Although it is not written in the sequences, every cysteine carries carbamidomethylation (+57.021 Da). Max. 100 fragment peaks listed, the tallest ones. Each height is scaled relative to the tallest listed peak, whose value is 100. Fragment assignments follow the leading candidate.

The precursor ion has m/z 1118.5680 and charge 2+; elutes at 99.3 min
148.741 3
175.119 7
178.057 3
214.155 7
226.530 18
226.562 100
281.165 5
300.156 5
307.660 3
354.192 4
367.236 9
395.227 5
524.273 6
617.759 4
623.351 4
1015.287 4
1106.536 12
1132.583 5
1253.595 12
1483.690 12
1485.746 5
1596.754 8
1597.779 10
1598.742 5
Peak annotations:
175.119 → y1
214.155 → a2
281.165 → b3-H2O
300.156 → int. GIE
395.227 → b4-NH3
524.273 → b5-NH3
1106.536 → y9
1253.595 → y10
1483.690 → y12
1596.754 → y13
Top hit: QIGIEVITEFPDFTVWADR
Certainty: 0.90
Explained intensity: 31%; Bond coverage: 5 of 18; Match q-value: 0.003; Order not shown by the fragments: Q1-V6, T8-E9, P11-D18

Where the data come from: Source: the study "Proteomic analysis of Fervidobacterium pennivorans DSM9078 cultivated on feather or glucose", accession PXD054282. Sample source (organism): Fervidobacterium pennivorans DSM 9078. Conditions of this sample: strain: DSM 9078; genome: CP003260. Protease: trypsin. The mass spectrometer used for acquisition was Orbitrap Exploris 480.